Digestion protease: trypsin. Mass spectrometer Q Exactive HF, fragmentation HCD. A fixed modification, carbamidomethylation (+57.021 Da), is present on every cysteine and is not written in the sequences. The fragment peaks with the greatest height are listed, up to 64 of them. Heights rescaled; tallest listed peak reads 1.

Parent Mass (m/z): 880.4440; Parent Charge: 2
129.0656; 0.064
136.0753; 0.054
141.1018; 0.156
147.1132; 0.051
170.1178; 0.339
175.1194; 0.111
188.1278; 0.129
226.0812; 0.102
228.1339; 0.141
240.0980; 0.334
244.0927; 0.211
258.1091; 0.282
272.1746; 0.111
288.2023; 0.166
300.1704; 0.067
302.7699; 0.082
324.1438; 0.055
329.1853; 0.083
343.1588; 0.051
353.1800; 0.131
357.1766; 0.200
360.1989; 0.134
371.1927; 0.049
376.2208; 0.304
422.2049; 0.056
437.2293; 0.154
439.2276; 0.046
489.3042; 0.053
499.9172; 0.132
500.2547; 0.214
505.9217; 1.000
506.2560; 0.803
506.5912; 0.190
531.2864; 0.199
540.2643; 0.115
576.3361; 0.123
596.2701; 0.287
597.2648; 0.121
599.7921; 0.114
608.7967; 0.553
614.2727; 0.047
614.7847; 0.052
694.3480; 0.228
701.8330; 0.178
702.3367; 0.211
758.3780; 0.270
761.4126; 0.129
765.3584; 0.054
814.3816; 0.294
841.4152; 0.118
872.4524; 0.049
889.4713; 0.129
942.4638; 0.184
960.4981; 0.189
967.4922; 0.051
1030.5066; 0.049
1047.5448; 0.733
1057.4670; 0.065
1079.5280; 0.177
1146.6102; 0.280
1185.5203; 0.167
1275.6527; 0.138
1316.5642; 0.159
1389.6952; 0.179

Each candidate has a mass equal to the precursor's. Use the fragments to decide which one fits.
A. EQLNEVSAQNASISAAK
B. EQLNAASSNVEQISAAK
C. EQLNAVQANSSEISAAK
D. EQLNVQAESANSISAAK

The answer is EQLNEVSAQNASISAAK, option A. b and y ions matched: 14 for A, 7 for B, 7 for C and 9 for D.

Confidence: 0.99
Assigned peaks:
147.1132: y1
376.2208: y4
489.3042: y5
576.3361: y6
761.4126: y8
889.4713: y9
960.4981: y10
1047.5448: y11
1146.6102: y12
1275.6527: y13
1389.6952: y14
258.1091: b2
371.1927: b3
614.2727: b5
872.4524: y9-NH3
1030.5066: y11-NH3
240.0980: b2-H2O
353.1800: b3-H2O
596.2701: b5-H2O
343.1588: internal NEV
357.1766: internal LNE